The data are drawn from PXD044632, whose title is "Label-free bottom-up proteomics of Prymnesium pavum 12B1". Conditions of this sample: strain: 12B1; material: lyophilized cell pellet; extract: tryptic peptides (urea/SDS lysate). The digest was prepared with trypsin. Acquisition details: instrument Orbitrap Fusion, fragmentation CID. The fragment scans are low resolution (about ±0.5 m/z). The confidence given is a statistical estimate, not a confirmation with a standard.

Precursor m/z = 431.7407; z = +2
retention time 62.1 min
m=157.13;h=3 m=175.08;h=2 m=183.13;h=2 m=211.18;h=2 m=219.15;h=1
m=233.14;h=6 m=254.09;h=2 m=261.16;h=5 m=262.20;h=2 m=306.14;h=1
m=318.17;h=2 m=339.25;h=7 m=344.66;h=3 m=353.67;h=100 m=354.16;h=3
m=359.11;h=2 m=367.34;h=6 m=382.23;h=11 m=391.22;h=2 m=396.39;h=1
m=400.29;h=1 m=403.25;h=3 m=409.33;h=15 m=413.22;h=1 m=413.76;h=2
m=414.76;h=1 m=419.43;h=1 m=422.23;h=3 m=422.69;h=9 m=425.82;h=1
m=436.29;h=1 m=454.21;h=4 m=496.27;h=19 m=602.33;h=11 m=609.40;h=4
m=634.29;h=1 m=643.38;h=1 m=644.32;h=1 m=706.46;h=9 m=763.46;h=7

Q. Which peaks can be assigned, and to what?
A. y1 at 175.08 | y3 at 409.33 | y4 at 496.27 | y5 at 609.40 | y6 at 706.46 | y6++ at 353.67 | y7 at 763.46 | y7++ at 382.23 | b4 at 367.34 | b5 at 454.21 | y3-H2O at 391.22 | a4 at 339.25 | precursor-H2O++ at 422.69

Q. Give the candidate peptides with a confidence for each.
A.
1. VGPLSFSR, 99%

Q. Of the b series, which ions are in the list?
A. b4 and b5.